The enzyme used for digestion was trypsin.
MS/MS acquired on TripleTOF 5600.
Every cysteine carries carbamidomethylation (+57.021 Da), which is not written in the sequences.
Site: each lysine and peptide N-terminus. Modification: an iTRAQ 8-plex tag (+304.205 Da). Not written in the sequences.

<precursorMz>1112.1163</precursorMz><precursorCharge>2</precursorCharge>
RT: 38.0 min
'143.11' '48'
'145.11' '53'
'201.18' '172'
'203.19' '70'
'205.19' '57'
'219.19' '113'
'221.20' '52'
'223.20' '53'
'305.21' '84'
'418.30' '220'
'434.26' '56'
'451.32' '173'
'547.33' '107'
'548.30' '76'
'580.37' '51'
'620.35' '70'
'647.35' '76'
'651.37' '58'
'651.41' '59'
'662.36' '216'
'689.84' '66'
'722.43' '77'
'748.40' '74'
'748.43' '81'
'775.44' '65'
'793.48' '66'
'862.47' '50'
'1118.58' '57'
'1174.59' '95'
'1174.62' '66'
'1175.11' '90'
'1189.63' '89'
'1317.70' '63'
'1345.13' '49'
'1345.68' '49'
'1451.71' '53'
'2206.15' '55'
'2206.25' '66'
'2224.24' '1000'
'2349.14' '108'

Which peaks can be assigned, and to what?
tag ion (305.21) | b1 (418.30) | y1 (451.32) | b2 (547.33) | b3 (662.36) | y4 (722.43) | b4 (775.44) | y5 (793.48) | b5 (862.47) | b7 (1118.58) | b8 (1189.63) | b9 (1317.70)

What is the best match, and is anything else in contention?
IEDLSQQAQLAAAEK
ID confidence: confident, 99%

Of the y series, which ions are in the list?
y1, y4 and y5.